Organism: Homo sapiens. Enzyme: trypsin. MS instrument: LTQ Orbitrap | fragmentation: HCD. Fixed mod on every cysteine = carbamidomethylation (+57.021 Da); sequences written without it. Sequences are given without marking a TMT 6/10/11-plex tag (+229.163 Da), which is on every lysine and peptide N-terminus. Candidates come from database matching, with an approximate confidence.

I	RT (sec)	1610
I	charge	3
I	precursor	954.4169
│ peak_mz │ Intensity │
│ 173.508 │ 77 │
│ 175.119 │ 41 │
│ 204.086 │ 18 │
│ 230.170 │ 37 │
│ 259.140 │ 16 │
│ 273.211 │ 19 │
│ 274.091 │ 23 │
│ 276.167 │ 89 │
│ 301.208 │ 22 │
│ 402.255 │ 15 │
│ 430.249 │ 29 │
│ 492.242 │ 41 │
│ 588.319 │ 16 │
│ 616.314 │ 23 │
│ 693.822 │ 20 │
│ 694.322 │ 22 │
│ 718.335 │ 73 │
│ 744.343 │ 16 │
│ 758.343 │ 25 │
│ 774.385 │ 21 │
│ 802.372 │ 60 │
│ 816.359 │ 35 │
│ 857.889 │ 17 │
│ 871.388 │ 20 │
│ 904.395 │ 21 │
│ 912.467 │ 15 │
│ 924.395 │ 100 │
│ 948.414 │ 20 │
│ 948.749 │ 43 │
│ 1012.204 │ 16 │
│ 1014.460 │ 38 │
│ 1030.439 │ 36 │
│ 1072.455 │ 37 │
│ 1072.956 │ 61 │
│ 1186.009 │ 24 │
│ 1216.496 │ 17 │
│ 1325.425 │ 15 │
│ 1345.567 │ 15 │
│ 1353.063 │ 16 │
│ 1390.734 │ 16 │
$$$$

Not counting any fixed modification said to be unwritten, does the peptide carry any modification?
None.

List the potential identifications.
AEGEGEPDSEREPESEGEPESETR - 0.99

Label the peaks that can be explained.
y16(2+) = 924.395, y2 = 276.167, y6 = 718.335, b18(2+) iso1 = 1072.956, b6 = 802.372, precursor-NH3(3+) = 948.749, y1 = 175.119, y4 = 492.242, b8 = 1014.460, intact tag = 230.170, b18(2+) = 1072.455, y18(2+) = 1030.439, y14(2+) = 816.359, b2 = 430.249, b12(2+) = 758.343, b4 = 616.314, b1 = 301.208, b11(2+) iso1 = 694.322, y8 = 904.395, a6 = 774.385, precursor-H2O(3+) = 948.414, b11(2+) = 693.822, b14(2+) = 871.388, a1 = 273.211, y22(2+) = 1216.496, a4 = 588.319, y2-NH3 = 259.140, a2 = 402.255

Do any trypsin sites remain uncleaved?
The missed-cleavage count is 1, with no cut after R11.

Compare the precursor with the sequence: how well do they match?
The deviation from the calculated m/z of 954.4180 is -1.1 ppm.